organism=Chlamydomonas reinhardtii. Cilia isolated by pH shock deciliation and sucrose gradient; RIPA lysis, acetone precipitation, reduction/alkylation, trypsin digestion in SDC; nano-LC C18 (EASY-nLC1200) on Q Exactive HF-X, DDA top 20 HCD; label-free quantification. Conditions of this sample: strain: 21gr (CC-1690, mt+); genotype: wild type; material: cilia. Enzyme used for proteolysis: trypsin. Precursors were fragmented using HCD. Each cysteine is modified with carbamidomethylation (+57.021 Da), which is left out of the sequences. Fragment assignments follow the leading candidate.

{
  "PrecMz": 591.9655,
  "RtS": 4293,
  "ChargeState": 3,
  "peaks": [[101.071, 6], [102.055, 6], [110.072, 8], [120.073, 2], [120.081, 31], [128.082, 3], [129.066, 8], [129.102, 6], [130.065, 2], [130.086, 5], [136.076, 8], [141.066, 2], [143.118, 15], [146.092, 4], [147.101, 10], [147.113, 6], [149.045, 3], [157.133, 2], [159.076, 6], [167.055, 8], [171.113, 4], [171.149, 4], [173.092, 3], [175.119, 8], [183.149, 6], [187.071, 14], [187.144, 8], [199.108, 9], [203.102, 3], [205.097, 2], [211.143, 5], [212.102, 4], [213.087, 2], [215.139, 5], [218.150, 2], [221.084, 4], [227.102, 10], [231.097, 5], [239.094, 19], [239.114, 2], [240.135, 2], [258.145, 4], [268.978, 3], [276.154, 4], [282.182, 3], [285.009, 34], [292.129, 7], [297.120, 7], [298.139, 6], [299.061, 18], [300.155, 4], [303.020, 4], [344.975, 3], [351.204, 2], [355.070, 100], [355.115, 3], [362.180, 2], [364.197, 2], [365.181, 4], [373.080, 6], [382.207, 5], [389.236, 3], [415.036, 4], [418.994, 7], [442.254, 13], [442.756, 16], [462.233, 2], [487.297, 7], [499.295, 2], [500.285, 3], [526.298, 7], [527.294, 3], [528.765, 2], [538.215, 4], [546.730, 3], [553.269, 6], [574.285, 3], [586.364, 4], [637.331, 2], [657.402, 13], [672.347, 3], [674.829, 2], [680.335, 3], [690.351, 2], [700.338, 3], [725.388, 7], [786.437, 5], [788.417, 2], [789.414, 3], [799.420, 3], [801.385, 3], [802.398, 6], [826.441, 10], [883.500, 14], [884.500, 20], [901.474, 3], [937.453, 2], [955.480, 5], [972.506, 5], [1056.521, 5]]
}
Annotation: 147.113 (y1), 276.154 (y2), 389.236 (y3), 526.298 (y4), 725.388 (y6), 826.441 (y7), 955.480 (y8), 1056.521 (y9), 528.765 (y9²⁺), 129.102 (y1-H2O), 130.086 (y1-NH3), 258.145 (y2-H2O), 130.065 (y2-NH3²⁺), 637.331 (y5-NH3), 937.453 (y8-H2O), 239.114 (b2-H2O), 297.120 (b3-NH3), 553.269 (b6-H2O), 700.338 (b7-H2O), 801.385 (b8-H2O), 101.071 (a1), 102.055 (imm. E), 110.072 (imm. H), 120.081 (imm. F)
Suggested sequence: QQGISGFTETAQHLEK
Confidence: almost certain
Elemental formula: C76H120N22O27
Calculated monoisotopic mass: 1772.8693 Da
Precursor mass error: +3.0 ppm
Bonds covered: 8 of 15
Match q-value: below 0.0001